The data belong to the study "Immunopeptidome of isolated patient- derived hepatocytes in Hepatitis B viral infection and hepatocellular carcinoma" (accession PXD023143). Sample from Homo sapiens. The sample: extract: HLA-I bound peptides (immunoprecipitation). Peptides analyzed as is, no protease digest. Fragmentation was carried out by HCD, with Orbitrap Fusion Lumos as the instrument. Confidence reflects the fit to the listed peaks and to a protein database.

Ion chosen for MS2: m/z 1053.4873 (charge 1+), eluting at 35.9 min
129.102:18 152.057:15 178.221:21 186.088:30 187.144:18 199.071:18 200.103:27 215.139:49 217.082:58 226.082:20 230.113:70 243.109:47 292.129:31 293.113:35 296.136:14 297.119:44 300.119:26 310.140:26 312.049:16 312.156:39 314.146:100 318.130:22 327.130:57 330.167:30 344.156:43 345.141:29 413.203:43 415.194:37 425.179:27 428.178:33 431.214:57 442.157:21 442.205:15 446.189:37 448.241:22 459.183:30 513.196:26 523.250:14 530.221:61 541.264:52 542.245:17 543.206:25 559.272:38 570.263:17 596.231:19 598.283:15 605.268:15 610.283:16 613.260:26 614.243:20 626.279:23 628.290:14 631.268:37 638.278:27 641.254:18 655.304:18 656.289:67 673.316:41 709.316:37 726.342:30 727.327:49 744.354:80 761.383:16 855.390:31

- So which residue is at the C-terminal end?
  Tyrosine (Y)

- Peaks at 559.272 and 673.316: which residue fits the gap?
  With a residue mass of 114.043, asparagine (N) matches the gap of 114.044.

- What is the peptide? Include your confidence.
  LTDTQNAQY - 99%

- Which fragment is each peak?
  314.146 [QNA internal]; 744.354 [b7]; 656.289 [b6-17]; 431.214 [b4]; 327.130 [DTQ-18 internal]; 541.264 [b5-18]; 215.139 [b2]; 727.327 [b7-17]; 413.203 [b4-18]; 344.156 [TQN internal]; 673.316 [b6]; 559.272 [b5]; 446.189 [TDTQ internal]; 415.194 [TQNA internal]; 292.129 [y2-18]; 855.390 [b8-17]; 459.183 [DTQN internal]; 330.167 [b3]; 726.342 [b7-18]; 345.141 [DTQ internal]; 310.140 [y2]; 300.119 [TDT-18 internal]; 318.130 [TDT internal]; 655.304 [b6-18]; 187.144 [a2]; 542.245 [b5-17]; 442.205 [QNAQ internal]

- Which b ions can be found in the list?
  b2, b3, b4, b5, b6 and b7.

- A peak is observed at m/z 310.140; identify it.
  The peak at m/z 310.140 is the ion y2, which here means the last 2 residues (QY), charge 1+.